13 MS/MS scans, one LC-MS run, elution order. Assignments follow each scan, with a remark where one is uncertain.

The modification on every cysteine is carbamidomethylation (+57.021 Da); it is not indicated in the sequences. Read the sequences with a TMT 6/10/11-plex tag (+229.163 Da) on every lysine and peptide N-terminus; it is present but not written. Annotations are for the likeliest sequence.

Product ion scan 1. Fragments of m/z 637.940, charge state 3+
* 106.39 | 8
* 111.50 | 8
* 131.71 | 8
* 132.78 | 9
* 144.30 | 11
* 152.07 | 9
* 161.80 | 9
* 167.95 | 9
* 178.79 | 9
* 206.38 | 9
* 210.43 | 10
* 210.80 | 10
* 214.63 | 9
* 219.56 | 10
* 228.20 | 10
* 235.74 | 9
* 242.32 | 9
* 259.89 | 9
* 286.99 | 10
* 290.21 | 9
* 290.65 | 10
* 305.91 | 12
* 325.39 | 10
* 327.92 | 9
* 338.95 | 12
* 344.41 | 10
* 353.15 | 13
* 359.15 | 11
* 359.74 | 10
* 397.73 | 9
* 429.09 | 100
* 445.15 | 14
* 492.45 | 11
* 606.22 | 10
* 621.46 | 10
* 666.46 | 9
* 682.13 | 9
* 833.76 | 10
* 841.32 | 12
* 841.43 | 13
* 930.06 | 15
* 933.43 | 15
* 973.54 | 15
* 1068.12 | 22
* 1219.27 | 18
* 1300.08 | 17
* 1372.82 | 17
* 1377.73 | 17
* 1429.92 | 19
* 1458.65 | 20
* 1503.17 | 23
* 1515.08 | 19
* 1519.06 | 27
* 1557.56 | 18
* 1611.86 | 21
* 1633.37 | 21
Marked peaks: no ion series assigned
Leading candidate: not identified
Measured neutral mass: 1910.798 Da

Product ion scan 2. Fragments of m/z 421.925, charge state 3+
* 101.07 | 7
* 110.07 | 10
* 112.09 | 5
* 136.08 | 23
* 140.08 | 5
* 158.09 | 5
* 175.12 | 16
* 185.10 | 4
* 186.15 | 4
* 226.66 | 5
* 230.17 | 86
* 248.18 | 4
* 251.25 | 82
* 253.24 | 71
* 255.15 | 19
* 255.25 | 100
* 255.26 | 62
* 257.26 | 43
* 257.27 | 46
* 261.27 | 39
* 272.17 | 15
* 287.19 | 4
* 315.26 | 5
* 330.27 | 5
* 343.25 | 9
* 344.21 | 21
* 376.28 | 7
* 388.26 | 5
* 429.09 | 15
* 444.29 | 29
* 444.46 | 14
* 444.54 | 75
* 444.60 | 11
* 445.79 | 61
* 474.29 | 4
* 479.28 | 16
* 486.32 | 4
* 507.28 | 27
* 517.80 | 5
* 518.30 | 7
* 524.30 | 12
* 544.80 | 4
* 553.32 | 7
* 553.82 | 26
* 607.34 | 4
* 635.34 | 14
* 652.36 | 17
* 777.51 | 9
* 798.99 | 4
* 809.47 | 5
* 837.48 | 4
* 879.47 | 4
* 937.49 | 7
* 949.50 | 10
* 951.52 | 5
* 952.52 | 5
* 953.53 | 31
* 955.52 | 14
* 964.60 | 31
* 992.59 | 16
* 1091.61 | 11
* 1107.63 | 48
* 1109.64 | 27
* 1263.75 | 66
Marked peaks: {"175.12": "y1", "272.17": "y2", "287.19": "b1", "344.21": "b2", "507.28": "b3", "635.34": "b4", "992.59": "b5", "158.09": "y1-NH3", "255.15": "y2-NH3", "479.28": "a3", "607.34": "a4", "964.60": "a5", "1263.75": "precursor", "101.07": "immonium Q", "112.09": "immonium R-NH3", "136.08": "immonium Y", "230.17": "intact tag"}
Leading candidate: GGYQKPR (90%)
Calculated mass: 1262.7501 Da
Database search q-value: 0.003
Organism: Cyprinodon variegatus
Measured neutral mass: 1262.753 Da

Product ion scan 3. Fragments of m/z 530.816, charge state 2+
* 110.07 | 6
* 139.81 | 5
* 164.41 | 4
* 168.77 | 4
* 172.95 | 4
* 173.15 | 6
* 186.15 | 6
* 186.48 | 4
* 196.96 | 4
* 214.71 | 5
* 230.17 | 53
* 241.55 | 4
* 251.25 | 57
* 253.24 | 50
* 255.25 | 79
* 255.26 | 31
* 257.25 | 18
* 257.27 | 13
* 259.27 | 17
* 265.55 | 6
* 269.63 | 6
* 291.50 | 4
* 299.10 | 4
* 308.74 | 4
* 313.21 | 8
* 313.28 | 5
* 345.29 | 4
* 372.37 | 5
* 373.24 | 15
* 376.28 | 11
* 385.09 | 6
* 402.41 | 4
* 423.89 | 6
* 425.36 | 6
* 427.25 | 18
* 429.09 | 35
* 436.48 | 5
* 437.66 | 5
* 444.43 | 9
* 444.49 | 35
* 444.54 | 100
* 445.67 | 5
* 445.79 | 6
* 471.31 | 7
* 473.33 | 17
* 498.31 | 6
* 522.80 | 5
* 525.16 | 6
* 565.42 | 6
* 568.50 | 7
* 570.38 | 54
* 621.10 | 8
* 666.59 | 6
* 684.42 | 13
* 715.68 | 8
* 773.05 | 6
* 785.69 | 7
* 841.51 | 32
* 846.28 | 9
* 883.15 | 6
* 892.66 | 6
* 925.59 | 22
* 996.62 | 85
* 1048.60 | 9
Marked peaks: no ion series assigned
Leading candidate: unidentified
Measured neutral mass: 1059.617 Da

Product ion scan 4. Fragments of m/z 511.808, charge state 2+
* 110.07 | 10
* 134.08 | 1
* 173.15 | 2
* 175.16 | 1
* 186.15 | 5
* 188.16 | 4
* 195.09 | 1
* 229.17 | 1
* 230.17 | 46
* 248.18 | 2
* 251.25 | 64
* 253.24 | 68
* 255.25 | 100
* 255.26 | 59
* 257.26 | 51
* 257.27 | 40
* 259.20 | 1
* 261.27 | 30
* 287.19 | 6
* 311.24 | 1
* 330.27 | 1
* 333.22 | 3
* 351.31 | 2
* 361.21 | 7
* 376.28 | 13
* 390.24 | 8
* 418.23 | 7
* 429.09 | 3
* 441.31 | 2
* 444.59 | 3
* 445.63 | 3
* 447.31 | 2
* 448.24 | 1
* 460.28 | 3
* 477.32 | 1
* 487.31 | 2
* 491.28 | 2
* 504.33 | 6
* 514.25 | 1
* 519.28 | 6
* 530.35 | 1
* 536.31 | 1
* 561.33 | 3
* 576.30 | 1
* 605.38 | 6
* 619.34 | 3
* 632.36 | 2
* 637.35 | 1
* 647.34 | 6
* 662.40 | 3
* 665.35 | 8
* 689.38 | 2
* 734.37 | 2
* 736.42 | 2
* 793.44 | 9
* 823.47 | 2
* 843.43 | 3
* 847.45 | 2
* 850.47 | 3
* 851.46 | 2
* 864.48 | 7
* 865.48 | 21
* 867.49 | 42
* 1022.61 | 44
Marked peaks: no ion series assigned
Leading candidate: unassigned
Measured neutral mass: 1021.601 Da

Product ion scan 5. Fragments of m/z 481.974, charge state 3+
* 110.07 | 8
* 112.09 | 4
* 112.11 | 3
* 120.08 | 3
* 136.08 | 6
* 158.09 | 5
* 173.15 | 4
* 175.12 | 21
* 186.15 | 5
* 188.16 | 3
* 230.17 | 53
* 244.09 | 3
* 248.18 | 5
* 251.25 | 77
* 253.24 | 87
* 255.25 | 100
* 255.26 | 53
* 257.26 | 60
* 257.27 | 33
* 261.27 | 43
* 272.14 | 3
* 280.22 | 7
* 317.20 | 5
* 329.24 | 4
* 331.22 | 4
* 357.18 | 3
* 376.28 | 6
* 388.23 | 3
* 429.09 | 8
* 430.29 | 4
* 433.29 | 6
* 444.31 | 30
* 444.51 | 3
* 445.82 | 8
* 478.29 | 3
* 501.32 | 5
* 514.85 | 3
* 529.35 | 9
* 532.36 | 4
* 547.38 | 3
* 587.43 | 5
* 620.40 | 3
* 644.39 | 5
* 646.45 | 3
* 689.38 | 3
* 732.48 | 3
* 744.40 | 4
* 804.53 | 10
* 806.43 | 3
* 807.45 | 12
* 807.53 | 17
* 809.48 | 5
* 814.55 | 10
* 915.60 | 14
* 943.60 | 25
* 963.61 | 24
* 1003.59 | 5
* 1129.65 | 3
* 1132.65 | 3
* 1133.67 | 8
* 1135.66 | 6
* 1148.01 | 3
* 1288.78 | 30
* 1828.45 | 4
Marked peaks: {"175.12": "y1", "388.23": "y3", "501.32": "y4", "744.40": "y6", "587.43": "b1", "814.55": "b3", "943.60": "b4", "158.09": "y1-NH3", "272.14": "y2-NH3", "915.60": "a4", "112.09": "immonium R-NH3", "230.17": "intact tag"}
Leading candidate: KINEIVNR (90%)
Calculated mass: 1442.8975 Da
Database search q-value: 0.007
Organism: Cyprinodon variegatus
Measured neutral mass: 1442.900 Da

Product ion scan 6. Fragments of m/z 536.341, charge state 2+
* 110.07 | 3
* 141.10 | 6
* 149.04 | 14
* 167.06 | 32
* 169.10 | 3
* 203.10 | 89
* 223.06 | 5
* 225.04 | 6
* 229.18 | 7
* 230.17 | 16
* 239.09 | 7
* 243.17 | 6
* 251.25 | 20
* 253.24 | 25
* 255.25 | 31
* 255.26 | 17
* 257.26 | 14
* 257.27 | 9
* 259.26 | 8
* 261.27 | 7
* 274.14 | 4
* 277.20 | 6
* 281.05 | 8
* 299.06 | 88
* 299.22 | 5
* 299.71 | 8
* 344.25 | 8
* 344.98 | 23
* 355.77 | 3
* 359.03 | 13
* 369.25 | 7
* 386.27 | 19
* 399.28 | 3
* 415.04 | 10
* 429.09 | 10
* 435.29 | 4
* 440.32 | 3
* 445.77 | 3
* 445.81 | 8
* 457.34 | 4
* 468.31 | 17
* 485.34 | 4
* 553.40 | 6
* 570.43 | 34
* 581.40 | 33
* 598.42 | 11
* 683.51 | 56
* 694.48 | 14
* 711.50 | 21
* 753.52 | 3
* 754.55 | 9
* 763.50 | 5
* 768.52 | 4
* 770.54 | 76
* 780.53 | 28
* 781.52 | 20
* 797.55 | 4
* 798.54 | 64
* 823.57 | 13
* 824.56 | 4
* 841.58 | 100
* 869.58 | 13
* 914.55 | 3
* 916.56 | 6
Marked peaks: no ion series assigned
Leading candidate: no peptide assigned
Measured neutral mass: 1070.667 Da

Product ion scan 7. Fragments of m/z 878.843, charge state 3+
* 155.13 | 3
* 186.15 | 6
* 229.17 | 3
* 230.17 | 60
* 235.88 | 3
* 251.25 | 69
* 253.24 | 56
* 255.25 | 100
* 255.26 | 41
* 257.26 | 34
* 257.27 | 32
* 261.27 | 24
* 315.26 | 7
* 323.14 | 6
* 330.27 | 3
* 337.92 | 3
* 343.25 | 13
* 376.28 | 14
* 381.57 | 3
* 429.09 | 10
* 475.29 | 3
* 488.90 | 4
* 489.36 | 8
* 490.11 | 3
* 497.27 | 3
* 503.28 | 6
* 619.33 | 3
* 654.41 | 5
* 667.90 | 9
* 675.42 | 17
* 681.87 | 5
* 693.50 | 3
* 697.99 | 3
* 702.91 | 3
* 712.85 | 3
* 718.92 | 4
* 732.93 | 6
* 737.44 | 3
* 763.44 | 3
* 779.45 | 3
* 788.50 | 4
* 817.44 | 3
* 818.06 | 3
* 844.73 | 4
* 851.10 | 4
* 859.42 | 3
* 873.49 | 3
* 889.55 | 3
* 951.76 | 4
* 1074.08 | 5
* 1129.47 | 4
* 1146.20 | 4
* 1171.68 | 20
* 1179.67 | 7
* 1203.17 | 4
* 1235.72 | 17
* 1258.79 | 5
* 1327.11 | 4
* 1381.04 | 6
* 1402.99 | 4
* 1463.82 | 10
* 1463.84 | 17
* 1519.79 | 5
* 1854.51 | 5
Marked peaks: {"376.28": "y1", "489.36": "y2", "675.42": "y4", "788.50": "y5", "889.55": "y6", "1171.68": "y9", "343.25": "b1", "503.28": "b2", "763.44": "b4", "1235.72": "b6", "667.90": "b7++", "1463.84": "b8", "873.49": "b11++", "315.26": "a1", "475.29": "a2", "230.17": "intact tag"}
Leading candidate: LCFLDKVEPNATIGEIK (99%)
Calculated mass: 2633.5071 Da
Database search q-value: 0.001
Organism: Cyprinodon variegatus
Measured neutral mass: 2633.507 Da

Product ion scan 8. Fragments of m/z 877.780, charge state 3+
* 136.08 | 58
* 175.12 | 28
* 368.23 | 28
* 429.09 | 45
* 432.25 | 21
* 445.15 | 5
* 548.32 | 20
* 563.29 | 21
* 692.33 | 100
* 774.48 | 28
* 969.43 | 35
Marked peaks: {"175.12": "y1", "548.32": "y4", "774.48": "y6", "432.25": "b2", "563.29": "b3", "692.33": "b4", "969.43": "b6", "368.23": "y3-NH3", "136.08": "immonium Y"}
Leading candidate: AMMEYNQGNYGQAVALLYPLR (90%)
Calculated mass: 2630.3188 Da
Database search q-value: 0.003
Measured neutral mass: 2630.318 Da

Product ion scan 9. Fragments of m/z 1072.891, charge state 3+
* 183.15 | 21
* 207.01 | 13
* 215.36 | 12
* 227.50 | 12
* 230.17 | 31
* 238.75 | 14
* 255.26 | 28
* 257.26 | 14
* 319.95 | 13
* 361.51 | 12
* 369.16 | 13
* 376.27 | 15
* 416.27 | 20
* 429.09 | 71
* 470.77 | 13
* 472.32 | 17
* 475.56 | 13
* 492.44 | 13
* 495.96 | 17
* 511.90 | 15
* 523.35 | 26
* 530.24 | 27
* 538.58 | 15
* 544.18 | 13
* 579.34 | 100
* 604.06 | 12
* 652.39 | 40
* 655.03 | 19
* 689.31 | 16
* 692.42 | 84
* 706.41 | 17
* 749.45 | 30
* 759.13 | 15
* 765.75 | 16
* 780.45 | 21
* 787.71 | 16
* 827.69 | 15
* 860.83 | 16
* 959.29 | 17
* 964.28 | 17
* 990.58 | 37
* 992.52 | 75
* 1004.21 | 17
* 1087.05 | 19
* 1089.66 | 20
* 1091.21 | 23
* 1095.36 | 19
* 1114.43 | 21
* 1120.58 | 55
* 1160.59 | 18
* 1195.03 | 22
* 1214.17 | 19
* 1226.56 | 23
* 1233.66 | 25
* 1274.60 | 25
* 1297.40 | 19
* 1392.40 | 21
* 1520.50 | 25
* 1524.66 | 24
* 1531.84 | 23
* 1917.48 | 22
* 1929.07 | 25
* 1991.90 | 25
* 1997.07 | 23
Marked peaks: {"376.27": "y1", "523.35": "y2", "652.39": "y3", "780.45": "y4", "990.58": "y6", "416.27": "b2", "579.34": "b3", "692.42": "b4", "749.45": "b5", "992.52": "b7", "1120.58": "b8", "1233.66": "b9", "230.17": "intact tag"}
Leading candidate: VSYIGQDQLIPGCSGVYCPLQEFK (99%)
Calculated mass: 3215.6401 Da
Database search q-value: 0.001
Measured neutral mass: 3215.651 Da

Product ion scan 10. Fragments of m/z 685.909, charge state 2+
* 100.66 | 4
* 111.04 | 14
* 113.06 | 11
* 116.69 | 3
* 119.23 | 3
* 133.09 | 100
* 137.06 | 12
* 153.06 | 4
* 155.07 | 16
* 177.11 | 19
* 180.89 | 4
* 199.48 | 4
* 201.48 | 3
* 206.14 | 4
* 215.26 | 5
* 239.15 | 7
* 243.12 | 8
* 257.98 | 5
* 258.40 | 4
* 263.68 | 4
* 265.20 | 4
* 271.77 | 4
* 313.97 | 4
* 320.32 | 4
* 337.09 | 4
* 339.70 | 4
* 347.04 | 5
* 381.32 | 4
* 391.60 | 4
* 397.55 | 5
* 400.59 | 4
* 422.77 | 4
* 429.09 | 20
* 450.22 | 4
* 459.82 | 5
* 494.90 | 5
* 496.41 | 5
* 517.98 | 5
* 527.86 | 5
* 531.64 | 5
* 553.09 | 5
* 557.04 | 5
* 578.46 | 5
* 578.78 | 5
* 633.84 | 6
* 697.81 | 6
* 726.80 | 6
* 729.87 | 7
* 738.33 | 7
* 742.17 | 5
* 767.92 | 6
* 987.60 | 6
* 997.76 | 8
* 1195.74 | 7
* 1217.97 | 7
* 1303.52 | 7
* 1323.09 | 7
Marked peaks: no ion series assigned
Leading candidate: unidentified
Measured neutral mass: 1369.803 Da

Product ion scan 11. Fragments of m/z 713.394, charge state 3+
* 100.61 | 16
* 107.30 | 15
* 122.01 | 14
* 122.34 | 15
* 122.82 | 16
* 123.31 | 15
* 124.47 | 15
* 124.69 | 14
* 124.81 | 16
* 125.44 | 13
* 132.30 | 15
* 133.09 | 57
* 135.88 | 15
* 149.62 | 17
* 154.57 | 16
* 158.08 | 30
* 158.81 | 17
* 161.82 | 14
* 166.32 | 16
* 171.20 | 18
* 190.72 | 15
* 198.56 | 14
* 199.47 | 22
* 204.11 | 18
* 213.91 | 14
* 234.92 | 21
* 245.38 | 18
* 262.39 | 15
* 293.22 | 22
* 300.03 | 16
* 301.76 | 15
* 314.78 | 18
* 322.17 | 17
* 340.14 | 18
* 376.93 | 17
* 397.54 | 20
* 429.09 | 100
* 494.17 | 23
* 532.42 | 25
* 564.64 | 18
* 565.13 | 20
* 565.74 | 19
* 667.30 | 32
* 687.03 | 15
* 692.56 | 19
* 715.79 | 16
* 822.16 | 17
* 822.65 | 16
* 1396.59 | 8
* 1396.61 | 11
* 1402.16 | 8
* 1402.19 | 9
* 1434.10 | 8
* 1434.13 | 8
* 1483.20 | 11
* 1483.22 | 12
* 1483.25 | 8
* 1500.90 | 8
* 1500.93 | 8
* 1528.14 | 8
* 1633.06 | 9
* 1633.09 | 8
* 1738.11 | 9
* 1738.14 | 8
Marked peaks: no ion series assigned
Leading candidate: not identified
Measured neutral mass: 2137.160 Da

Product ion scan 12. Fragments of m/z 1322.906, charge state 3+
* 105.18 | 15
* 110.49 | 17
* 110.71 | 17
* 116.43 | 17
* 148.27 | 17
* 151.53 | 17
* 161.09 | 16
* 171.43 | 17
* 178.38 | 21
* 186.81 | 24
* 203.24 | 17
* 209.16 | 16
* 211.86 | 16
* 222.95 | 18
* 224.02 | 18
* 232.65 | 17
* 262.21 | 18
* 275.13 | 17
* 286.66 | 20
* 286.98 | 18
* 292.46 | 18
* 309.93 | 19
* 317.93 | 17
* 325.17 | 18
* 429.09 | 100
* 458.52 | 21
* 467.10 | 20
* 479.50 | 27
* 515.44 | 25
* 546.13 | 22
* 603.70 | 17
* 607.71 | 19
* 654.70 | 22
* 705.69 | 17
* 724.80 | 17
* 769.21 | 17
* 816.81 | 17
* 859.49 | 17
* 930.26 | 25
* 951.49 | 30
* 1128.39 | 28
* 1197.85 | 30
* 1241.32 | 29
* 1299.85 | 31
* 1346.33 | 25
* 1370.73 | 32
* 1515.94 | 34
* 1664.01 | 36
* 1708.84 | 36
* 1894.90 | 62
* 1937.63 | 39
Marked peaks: no ion series assigned
Leading candidate: none found
Measured neutral mass: 3965.696 Da

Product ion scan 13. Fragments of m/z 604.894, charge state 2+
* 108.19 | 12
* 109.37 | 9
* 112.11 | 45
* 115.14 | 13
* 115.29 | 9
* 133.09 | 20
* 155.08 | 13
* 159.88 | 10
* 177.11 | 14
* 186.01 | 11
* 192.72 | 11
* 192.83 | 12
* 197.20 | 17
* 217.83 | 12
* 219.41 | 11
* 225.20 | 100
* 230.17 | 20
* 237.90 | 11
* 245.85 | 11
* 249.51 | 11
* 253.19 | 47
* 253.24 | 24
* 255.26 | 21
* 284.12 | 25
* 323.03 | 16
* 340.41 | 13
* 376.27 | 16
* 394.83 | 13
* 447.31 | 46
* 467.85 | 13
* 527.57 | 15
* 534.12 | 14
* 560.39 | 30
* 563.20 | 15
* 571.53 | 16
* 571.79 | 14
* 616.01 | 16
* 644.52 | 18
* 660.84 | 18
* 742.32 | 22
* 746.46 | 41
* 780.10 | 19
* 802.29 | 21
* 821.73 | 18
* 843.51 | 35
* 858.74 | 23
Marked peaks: no ion series assigned
Leading candidate: no reliable match
Measured neutral mass: 1207.773 Da

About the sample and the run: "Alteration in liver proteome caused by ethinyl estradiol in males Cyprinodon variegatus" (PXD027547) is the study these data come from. Source species: Cyprinodon variegatus. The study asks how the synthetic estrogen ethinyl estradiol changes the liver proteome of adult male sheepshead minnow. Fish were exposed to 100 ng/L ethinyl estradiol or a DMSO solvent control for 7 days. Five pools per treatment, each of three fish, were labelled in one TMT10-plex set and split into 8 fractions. Experimental condition: run type: fraction series; material: liver; sex: male; TMT mix: 5 ethinyl estradiol 100 ng/L pools and 5 solvent control (DMSO) pools; time: 7 days exposure. Protease: trypsin. Measured on LTQ Orbitrap Elite.